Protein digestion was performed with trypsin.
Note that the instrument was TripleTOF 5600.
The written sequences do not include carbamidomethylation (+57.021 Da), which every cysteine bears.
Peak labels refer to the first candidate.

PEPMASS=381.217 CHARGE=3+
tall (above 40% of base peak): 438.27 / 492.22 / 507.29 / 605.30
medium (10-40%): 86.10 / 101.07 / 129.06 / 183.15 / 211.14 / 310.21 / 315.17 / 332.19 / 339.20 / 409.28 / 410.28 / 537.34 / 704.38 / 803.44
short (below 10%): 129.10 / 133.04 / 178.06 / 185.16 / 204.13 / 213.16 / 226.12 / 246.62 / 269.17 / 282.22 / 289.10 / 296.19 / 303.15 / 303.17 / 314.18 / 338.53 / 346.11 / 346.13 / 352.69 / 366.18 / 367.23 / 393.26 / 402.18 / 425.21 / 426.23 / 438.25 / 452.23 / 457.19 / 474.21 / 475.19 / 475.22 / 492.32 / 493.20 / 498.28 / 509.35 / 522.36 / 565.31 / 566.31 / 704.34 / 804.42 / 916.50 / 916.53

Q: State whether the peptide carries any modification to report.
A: Nope.

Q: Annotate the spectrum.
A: 492.22 -> y4; 605.30 -> y5; 507.29 -> y9^2+; 438.27 -> b5; 537.34 -> b6; 310.21 -> internal PLV; 803.44 -> y7; 704.38 -> y6; 409.28 -> internal PLVV; 86.10 -> imm. L/I; 339.20 -> b4; 332.19 -> y3; 410.28 -> a5; 315.17 -> y3-NH3; 101.07 -> a2; 129.06 -> b2; 475.19 -> y4-NH3; 522.36 -> internal PLVVI; 303.15 -> y5^2+; 509.35 -> a6; 204.13 -> y2; 916.53 -> y8; 226.12 -> b3; 338.53 -> y9^3+; 133.04 -> imm. C(cam); 352.69 -> y6^2+; 246.62 -> y4^2+; 185.16 -> internal LV-CO; 213.16 -> internal LV; 474.21 -> y4-H2O; 402.18 -> internal ICQ

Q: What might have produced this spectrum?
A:
1. GAPLVVICQGK (prob. 99%)